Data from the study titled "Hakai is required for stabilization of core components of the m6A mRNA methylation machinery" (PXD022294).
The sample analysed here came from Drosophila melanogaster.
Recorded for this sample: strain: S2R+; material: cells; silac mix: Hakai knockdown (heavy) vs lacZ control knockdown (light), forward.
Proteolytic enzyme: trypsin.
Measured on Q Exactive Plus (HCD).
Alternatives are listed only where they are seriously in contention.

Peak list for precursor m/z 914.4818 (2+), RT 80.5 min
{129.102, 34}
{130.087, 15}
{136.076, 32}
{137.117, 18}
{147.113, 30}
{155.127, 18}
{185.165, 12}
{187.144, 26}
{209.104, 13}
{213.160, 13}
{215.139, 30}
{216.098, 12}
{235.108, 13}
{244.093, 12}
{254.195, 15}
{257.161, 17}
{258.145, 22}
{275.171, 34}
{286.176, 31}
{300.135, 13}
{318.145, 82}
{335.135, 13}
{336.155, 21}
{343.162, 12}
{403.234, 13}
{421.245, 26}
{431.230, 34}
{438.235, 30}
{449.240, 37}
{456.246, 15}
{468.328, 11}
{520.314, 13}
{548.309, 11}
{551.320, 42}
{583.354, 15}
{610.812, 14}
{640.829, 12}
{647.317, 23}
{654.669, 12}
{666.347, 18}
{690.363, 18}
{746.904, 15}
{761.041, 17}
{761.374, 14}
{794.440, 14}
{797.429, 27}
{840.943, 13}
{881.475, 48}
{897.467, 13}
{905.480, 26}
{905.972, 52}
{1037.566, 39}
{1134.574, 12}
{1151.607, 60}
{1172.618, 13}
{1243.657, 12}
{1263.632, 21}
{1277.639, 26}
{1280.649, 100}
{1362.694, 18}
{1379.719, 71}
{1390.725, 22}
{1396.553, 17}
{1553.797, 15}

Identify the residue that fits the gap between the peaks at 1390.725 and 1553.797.
The gap amounts to 163.072; the matching residue is tyrosine (Y) at residue mass 163.063.

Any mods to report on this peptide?
No.

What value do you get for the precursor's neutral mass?
1826.949 Da, obtained as 2 × (m/z − 1.00728).

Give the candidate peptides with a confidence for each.
FSTIVENGVSKDLYQK, probability 99%

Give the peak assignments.
129.102 -> y1-H2O, 130.087 -> y1-NH3, 136.076 -> imm(Y), 147.113 -> y1, 185.165 -> internal-IV-CO, 187.144 -> internal-TI-CO, 213.160 -> internal-IV, 215.139 -> internal-TI, 216.098 -> internal-EN-CO, 235.108 -> b2, 244.093 -> internal-EN, 257.161 -> y2-H2O, 258.145 -> y2-NH3, 275.171 -> y2, 318.145 -> b3-H2O, 336.155 -> b3, 343.162 -> internal-VEN, 421.245 -> a4, 431.230 -> b4-H2O, 438.235 -> y3, 449.240 -> b4, 456.246 -> internal-IVEN, 520.314 -> a5, 548.309 -> b5, 551.320 -> y4, 640.829 -> y11++, 666.347 -> y5, 690.363 -> y12++, 746.904 -> y13++, 794.440 -> y6, 797.429 -> y14++, 840.943 -> y15++, 881.475 -> y7, 905.480 -> precursor-H2O++, 905.972 -> precursor-NH3++, 1037.566 -> y9, 1134.574 -> y10-NH3, 1151.607 -> y10, 1263.632 -> y11-NH3, 1277.639 -> b12, 1280.649 -> y11, 1362.694 -> y12-NH3, 1379.719 -> y12, 1390.725 -> b13, 1553.797 -> b14

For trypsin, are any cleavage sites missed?
Missed after K11; count 1.

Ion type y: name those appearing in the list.
y1, y2, y3, y4, y5, y6, y7, y9, y10, y11, y12, y13, y14 and y15.

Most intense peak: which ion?
m/z 1280.649 = y11; the last 11 residues (ENGVSKDLYQK), charge 1+.